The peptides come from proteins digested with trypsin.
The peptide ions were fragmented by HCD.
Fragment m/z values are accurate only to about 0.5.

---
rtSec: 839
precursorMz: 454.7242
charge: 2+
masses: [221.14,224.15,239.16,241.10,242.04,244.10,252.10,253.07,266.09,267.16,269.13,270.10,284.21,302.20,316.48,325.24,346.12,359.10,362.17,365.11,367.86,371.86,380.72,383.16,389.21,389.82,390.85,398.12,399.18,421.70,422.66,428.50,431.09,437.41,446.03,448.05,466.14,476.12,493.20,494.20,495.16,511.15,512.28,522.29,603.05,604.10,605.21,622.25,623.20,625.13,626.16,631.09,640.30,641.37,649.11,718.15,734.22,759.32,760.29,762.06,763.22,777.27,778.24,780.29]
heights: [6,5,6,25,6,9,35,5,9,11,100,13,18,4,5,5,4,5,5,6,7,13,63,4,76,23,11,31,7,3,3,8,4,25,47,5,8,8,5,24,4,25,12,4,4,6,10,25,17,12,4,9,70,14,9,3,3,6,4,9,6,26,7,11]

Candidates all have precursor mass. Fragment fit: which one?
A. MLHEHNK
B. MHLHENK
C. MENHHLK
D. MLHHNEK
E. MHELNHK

MHELNHK, labeled E.

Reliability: 0.99
Ion assignments: 269.13 b2, 389.21 y6++, 640.30 y5, 446.03 p-H2O++, 398.12 y3 or b3, 777.27 y6, 241.10 a2, 511.15 y4 or b4, 622.25 y5-H2O, 284.21 y2, 641.37 y5 13C, 625.13 b5, 267.16 y2-NH3, 266.09 y2-H2O, 778.24 y6 13C, 759.32 y6-H2O, 626.16 b5 13C